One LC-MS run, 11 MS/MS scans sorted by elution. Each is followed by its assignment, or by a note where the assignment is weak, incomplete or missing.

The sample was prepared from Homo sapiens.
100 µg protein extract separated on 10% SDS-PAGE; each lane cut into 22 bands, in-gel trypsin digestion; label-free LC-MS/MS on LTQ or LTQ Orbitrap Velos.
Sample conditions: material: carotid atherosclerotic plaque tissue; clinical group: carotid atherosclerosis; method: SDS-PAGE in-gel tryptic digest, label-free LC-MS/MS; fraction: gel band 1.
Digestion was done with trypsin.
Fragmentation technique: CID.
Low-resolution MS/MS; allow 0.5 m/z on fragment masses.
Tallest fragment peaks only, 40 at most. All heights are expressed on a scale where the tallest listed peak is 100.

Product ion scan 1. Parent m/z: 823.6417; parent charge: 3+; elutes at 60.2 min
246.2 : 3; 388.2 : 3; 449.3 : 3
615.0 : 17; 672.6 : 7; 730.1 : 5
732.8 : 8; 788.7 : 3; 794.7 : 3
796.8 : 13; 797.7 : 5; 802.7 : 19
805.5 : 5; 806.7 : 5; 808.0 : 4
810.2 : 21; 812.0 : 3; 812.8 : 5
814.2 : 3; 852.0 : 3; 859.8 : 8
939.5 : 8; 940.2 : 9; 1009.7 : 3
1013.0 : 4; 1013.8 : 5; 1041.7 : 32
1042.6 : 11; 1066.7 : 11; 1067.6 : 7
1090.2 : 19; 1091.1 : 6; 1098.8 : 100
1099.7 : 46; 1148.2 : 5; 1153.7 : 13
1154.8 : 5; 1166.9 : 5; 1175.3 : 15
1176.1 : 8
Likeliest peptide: C(+71.04)VNGM(+15.99)C(+57.02)VC(+57.02)DDGYTGEDC(+57.02)RDR, probability 75% or another sequence or form, probability 25%
Observed mass: 2467.903 Da
What each peak is: 615.0 = y(10)++; 672.6 = y(11)++; 730.1 = y(12)++; 939.5 = y(15)++; 1041.7 = y(17)++; 1098.8 = y(18)++; 732.8 = y(18)+++; 388.2 = b(3)+; 246.2 = a(2)+; 810.2 = b(14)++ or y(13)++; 1090.2 = b(18)++ or y(18)-NH3++

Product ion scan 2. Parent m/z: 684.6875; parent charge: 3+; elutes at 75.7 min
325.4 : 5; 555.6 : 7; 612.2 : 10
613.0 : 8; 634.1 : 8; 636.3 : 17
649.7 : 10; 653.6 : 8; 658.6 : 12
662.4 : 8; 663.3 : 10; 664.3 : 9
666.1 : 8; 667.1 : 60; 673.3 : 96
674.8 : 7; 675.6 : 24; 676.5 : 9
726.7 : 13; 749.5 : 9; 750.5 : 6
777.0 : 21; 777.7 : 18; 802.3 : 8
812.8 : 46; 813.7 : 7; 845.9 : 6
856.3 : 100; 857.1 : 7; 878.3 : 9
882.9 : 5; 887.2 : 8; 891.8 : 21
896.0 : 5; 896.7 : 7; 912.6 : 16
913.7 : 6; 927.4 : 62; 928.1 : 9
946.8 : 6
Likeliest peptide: QAAASATQTIAAAQH(+57.02)AASTPK, probability 65% or another sequence or form, probability 35%
Observed mass: 2051.041 Da
What each peak is: 555.6 = y(11)++; 612.2 = y(12)++; 662.4 = y(13)++; 726.7 = y(14)++; 777.0 = y(15)++; 812.8 = y(16)++; 856.3 = y(17)++; 891.8 = y(18)++; 927.4 = y(19)++; 896.0 = b(19)-H2O++

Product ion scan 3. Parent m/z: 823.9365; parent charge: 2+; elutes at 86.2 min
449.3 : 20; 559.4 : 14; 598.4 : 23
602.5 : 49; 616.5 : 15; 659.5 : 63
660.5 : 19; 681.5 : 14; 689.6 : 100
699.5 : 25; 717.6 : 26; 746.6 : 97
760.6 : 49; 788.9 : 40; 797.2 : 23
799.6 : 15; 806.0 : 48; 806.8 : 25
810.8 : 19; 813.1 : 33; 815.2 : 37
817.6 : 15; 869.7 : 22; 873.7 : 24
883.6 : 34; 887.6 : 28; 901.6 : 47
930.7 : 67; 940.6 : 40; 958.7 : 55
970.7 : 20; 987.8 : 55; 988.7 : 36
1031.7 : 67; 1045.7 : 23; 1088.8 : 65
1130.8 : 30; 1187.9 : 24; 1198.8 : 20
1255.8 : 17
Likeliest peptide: TAD(+57.02)TAVTGLASPLSTGK, probability 50% or (+57.02)-TADTAVTGLASPLSTGK, probability 20% or another sequence or form, probability 30%
Observed mass: 1645.858 Da
What each peak is for the first candidate: 602.5 = y(6)+; 689.6 = y(7)+; 760.6 = y(8)+; 873.7 = y(9)+; 930.7 = y(10)+; 1031.7 = y(11)+; 1130.8 = y(12)+; 616.5 = b(6)+; 717.6 = b(7)+; 887.6 = b(9)+; 958.7 = b(10)+; 1045.7 = b(11)+; 1255.8 = b(13)+; 598.4 = b(6)-H2O+; 699.5 = b(7)-H2O+; 940.6 = b(10)-H2O+; 815.2 = parent-H2O++

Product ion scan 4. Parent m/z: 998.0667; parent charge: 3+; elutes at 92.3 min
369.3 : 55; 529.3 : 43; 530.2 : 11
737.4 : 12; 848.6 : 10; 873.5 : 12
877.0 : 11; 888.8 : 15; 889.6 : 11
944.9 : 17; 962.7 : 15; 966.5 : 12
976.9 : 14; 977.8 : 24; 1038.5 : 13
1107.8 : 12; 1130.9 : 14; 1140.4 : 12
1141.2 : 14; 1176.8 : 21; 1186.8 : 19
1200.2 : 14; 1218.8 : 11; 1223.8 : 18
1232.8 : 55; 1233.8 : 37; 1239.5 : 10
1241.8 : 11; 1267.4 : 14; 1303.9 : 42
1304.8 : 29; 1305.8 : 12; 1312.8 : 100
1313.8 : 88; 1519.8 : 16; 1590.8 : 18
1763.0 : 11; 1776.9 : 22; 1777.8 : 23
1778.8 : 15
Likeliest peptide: TTYTEC(+57.02)C(+57.02)C(+71.04)QDGEAWSQQC(+57.02)ALC(+57.02)PPR, probability 35% or another sequence or form, probability 65%
Observed mass: 2991.178 Da
What each peak is: 369.3 = y(3)+; 529.3 = y(4)+; 873.5 = y(7)+; 737.4 = y(12)++; 1218.8 = b(9)+; 1519.8 = b(12)+; 1590.8 = b(13)+; 1776.9 = b(14)+; 1232.8 = b(20)++; 1312.8 = b(21)++; 1223.8 = b(20)-H2O++; 1303.9 = b(21)-H2O++; 530.2 = y(4)+ isotope; 1777.8 = b(14)+ isotope

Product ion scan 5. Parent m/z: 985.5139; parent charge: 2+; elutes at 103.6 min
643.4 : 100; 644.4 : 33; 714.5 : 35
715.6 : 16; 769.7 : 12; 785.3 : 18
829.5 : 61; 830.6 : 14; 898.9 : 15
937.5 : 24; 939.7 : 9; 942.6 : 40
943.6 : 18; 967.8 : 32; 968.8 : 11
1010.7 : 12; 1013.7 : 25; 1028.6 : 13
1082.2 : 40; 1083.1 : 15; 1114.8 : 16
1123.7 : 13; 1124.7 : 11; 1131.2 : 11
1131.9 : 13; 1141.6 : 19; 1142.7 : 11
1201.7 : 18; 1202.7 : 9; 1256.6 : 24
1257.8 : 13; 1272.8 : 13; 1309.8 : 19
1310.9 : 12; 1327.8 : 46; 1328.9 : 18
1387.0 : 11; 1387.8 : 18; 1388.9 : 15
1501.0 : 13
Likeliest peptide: no peptide assigned
Observed mass: 1969.013 Da

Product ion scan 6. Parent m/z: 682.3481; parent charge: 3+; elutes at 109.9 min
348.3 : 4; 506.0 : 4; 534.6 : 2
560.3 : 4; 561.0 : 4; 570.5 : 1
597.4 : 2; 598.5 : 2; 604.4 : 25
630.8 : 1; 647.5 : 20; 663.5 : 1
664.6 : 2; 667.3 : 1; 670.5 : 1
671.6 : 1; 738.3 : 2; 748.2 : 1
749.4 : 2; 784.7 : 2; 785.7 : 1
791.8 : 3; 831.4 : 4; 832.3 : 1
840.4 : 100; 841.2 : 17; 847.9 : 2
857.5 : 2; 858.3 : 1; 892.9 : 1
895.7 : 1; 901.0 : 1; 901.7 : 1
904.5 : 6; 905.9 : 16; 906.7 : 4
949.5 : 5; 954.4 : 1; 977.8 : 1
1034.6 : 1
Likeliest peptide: FSMPSLKGEGPEVDVN(+0.98)LPK, probability 45% or another sequence or form, probability 55%
Observed mass: 2044.022 Da
What each peak is: 534.6 = y(10)++; 791.8 = y(15)++; 840.4 = y(16)++; 905.9 = y(17)++; 604.4 = y(17)+++; 949.5 = y(18)++

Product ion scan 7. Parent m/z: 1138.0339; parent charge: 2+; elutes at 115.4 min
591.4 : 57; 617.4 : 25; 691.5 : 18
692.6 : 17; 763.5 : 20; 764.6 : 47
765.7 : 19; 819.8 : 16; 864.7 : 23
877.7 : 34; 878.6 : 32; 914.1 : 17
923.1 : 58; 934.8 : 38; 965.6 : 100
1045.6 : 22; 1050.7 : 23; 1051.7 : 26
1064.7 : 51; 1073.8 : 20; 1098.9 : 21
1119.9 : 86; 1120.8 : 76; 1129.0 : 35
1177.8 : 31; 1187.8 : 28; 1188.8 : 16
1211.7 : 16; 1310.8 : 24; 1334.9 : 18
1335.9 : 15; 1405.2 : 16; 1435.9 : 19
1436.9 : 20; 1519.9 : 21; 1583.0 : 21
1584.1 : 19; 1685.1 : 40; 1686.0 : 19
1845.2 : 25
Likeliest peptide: TEAEPEVDNLLVSDATPDGFR, probability 90%
From protein: Tenascin (TNC, P24821)
Organism: Homo sapiens
Observed mass: 2274.053 Da
What each peak is: 591.4 = y(5)+; 763.5 = y(7)+; 878.6 = y(8)+; 965.6 = y(9)+; 1064.7 = y(10)+; 1177.8 = y(11)+; 1519.9 = y(14)+; 1845.2 = y(17)+; 923.1 = y(17)++; 1211.7 = b(11)+; 1310.8 = b(12)+; 1685.1 = b(16)+; 914.1 = y(17)-H2O++; 1129.0 = parent-H2O++; 1686.0 = b(16)+ isotope

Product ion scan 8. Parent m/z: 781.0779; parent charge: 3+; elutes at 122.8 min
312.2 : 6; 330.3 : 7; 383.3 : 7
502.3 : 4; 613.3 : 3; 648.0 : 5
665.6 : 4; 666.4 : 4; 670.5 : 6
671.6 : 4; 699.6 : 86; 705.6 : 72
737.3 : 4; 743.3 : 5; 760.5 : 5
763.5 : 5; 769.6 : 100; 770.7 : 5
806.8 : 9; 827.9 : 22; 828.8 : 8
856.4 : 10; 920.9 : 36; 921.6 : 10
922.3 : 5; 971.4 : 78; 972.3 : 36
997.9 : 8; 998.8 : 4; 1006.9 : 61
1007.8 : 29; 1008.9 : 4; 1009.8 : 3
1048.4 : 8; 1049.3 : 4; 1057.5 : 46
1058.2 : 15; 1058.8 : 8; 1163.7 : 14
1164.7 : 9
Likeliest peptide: DLTATE(+57.02)VQSETALLTWRPPR, probability 25% or DLTATEVQSE(+57.02)TALLTWRPPR, probability 10% or another sequence or form, probability 65%
Observed mass: 2340.212 Da
What each peak is for the first candidate: 827.9 = y(14)++; 920.9 = y(15)++; 971.4 = y(16)++; 1006.9 = y(17)++; 1057.5 = y(18)++; 330.3 = b(3)+; 502.3 = b(5)+; 312.2 = b(3)-H2O+; 383.3 = b(4)-H2O+; 806.8 = b(15)-H2O++; 1048.4 = y(18)-H2O++ or y(18)-NH3++

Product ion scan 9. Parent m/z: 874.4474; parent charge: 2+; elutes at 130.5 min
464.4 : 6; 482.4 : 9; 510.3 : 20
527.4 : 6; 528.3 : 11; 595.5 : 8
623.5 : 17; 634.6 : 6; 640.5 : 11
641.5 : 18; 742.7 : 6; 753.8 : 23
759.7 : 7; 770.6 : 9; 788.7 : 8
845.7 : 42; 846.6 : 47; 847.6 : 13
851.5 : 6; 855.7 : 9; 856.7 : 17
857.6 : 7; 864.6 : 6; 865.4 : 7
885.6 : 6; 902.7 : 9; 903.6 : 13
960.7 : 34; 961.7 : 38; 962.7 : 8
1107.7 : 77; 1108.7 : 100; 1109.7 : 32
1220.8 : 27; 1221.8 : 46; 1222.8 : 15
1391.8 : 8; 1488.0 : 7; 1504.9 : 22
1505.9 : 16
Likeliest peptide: IEGN(+0.98)LIFDPNNYLPK, probability 80% or IEGNLIFDPN(+0.98)NYLPK, probability 10%
From protein: Apolipoprotein B-100 (APOB, P04114)
Organism: Homo sapiens
Observed mass: 1746.880 Da
What each peak is for the first candidate: 634.6 = y(5)+; 845.7 = y(7)+; 960.7 = y(8)+; 1107.7 = y(9)+; 1220.8 = y(10)+; 1505.9 = y(13)+; 753.8 = y(13)++; 528.3 = b(5)+; 641.5 = b(6)+; 788.7 = b(7)+; 903.6 = b(8)+; 1391.8 = b(12)+; 1504.9 = b(13)+; 510.3 = b(5)-H2O+; 623.5 = b(6)-H2O+; 770.6 = b(7)-H2O+; 885.6 = b(8)-H2O+

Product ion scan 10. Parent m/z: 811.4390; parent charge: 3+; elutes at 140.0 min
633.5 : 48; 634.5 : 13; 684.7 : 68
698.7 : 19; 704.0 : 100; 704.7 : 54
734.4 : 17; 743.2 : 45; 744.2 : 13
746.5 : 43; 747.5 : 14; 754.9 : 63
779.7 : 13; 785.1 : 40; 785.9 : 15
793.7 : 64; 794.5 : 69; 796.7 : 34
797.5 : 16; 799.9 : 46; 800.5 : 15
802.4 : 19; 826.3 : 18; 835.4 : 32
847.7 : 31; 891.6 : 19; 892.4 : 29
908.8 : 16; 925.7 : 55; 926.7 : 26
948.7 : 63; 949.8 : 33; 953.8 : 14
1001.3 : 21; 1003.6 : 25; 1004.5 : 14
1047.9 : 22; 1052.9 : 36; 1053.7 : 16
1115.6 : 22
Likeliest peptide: QTVNLQLQPYSLVTTLNSD(+57.02)LK, probability 35% or another sequence or form, probability 65%
Observed mass: 2431.295 Da
What each peak is: 633.5 = y(5)+; 746.5 = y(6)+; 847.7 = y(7)+; 948.7 = y(8)+; 1047.9 = y(9)+; 754.9 = y(13)++; 1052.9 = y(18)++; 925.7 = b(8)+; 743.2 = b(13)++; 793.7 = b(14)++; 1001.3 = b(18)++; 779.7 = b(7)-H2O+; 684.7 = b(12)-H2O++ or b(6)+; 634.5 = y(5)+ isotope; 747.5 = y(6)+ isotope; 926.7 = b(8)+ isotope; 949.8 = y(8)+ isotope

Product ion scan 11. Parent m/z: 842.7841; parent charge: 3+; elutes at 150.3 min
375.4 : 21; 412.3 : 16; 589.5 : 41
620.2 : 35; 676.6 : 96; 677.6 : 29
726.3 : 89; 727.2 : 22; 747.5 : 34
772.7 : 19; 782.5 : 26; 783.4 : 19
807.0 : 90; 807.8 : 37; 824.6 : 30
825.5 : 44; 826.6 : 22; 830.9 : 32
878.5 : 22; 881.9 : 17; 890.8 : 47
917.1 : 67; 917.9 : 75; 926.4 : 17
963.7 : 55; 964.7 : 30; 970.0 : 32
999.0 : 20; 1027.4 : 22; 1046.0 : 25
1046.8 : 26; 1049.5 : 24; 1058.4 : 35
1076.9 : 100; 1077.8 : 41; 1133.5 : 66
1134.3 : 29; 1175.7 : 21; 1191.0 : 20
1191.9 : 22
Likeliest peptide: GVAALTSD(+57.02)PAVQAIVLDTASDVLDK, probability 25% or (+57.02)-GVAALTSDPAVQAIVLDTASDVLDK, probability 10% or another sequence or form, probability 65%
Observed mass: 2525.330 Da
What each peak is for the first candidate: 375.4 = y(3)+; 589.5 = y(5)+; 747.5 = y(7)+; 963.7 = y(9)+; 1175.7 = y(11)+; 1058.4 = y(20)++; 412.3 = b(5)+; 772.7 = b(8)+; 620.2 = b(13)++; 726.3 = b(15)++; 782.5 = b(16)++; 890.8 = b(18)++; 926.4 = b(19)++; 970.0 = b(20)++; 1027.4 = b(21)++; 1133.5 = b(23)++; 1191.0 = b(24)++; 1049.5 = y(20)-H2O++; 881.9 = b(18)-H2O++; 676.6 = y(6)+ or b(14)++; 1076.9 = y(10)+ or b(22)++; 964.7 = y(9)+ isotope